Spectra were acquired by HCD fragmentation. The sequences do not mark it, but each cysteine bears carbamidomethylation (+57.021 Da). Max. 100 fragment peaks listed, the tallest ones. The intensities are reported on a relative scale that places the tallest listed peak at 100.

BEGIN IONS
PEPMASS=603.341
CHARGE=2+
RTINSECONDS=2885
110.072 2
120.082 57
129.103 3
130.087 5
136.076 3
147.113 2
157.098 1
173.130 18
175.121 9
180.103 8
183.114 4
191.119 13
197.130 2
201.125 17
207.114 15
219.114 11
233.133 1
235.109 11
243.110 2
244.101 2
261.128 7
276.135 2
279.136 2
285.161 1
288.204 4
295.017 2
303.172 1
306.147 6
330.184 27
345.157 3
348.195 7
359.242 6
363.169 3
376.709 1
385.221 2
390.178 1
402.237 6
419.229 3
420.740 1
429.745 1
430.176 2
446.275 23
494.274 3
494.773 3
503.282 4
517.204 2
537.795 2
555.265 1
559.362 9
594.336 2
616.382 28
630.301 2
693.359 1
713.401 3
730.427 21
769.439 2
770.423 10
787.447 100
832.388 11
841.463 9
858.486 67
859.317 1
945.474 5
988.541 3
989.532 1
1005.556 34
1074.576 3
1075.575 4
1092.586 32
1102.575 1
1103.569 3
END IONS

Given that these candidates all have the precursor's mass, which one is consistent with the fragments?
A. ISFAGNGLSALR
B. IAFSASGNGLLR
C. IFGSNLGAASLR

(A)
Compare the matched b and y ions: 16 for A, 5 for B and 4 for C.

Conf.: 99%
Assigned peaks: 787.447 is y8, 858.486 is y9, 120.082 is imm F, 1005.556 is y10, 1092.586 is y11, 616.382 is y6, 330.184 is b3-H2O, 446.275 is y4, 730.427 is y7, 173.130 is a2, 201.125 is b2, 207.114 is internal SF-CO, 191.119 is internal FA-CO, 219.114 is internal FA, 235.109 is internal SF, 770.423 is y8-NH3, 559.362 is y5, 175.121 is y1, 841.463 is y9-NH3, 348.195 is b3, 306.147 is internal SFA, 359.242 is y3, 503.282 is y10^2, 183.114 is b2-H2O, 288.204 is y2, 713.401 is y7-NH3, 1074.576 is y11-H2O, 419.229 is b4, 363.169 is internal SFAG, 494.274 is y10-H2O^2, 385.221 is y8-H2O^2, 243.110 is internal AGN, 276.135 is internal FAG, 537.795 is y11-H2O^2, 594.336 is precursor-H2O^2, 769.439 is y8-H2O, 420.740 is y9-H2O^2, 429.745 is y9^2, 390.178 is internal FAGN